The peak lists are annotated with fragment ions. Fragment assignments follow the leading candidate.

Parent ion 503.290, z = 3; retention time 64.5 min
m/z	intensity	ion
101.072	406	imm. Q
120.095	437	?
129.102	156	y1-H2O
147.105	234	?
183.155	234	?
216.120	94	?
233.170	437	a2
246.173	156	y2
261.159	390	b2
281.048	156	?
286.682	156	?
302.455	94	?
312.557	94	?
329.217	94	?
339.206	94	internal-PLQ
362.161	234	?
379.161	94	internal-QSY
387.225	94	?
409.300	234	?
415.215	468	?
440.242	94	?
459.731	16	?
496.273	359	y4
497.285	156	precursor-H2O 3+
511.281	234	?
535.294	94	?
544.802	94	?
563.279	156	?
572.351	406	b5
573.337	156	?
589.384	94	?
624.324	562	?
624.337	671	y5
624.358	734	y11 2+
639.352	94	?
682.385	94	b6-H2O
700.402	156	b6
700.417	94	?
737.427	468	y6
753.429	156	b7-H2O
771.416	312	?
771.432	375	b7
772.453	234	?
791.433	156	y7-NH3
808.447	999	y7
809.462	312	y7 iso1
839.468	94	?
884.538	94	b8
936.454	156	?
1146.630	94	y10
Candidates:
- FITPLQALQSYVK - 0.99
Explained intensity: 58%; Backbone bonds with an ion: 8 of 12; Measured neutral mass: 1506.848 Da; Order not fixed by the main ion series: F1-I2, P4-L5, S10-Y11, V12-K13

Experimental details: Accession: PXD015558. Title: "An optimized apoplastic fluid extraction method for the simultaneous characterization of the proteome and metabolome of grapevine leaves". The sample was sourced from Vitis vinifera. Sample conditions: material: leaf apoplastic fluid; extract: apoplastic proteins, methanol/ammonium acetate precipitated, in-gel trypsin digest. Enzymatic digestion was performed using trypsin. MS/MS acquired on TripleTOF 6600.